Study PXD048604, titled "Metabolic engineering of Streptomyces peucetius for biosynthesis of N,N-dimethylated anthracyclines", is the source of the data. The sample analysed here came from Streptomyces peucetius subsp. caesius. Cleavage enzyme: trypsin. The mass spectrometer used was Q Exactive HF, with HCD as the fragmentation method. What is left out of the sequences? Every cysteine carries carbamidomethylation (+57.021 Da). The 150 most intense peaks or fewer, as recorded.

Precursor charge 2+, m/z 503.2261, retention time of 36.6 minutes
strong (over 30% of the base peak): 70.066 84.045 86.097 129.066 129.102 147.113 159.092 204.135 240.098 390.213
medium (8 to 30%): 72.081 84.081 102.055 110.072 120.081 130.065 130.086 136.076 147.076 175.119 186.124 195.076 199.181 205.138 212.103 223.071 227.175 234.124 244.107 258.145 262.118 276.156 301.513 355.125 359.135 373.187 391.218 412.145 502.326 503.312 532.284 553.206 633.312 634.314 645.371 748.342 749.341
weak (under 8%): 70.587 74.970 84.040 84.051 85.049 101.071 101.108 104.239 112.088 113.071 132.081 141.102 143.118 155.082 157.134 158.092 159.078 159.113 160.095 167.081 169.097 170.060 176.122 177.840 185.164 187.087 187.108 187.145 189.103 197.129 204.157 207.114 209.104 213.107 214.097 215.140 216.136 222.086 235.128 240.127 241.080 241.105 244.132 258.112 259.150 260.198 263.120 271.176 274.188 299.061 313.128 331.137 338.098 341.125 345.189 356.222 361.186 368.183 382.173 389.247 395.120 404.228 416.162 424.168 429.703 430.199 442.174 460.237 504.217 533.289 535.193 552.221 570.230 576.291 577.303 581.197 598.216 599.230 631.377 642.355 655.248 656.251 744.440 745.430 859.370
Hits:
#1 EQDGWWGK (99%)
Chemical formula: C46H60N12O14
Calculated mass: 1004.4352 Da
Precursor mass error: +2.4 ppm
Backbone bonds with an ion: 6 of 7
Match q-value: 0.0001
Source protein: Phenylalanine--tRNA ligase beta subunit (pheT, A0ABY6I5A8)
Residues: 638-645
Residues whose order the peaks leave open: E1-Q2
Peak labels: y(1) at 147.113, y(2) at 204.135, y(3) at 390.213, y(4) at 576.291, y(5) at 633.312, y(6) at 748.342, b(2) at 258.112, y(1)-H2O at 129.102, y(1)-NH3 at 130.086, y(2)-H2O at 186.124, y(2)-NH3 at 187.108, y(3)-NH3 at 373.187, y(7)-NH3 at 859.370, y(7)-H2O++ at 429.703, b(2)-H2O at 240.098, b(2)-NH3 at 241.080, b(3)-H2O at 355.125, b(4)-H2O at 412.145, a(1) at 102.055, internal DGW at 359.135, imm. E-H2O at 84.045, imm. K-NH3 at 84.081, imm. Q at 101.071, imm. K at 101.108, imm. W at 159.092, imm. E-H2O isotope at 85.049, imm. W isotope at 160.095, y(2) isotope at 205.138, y(3) isotope at 391.218, y(5) isotope at 634.314, y(6) isotope at 749.341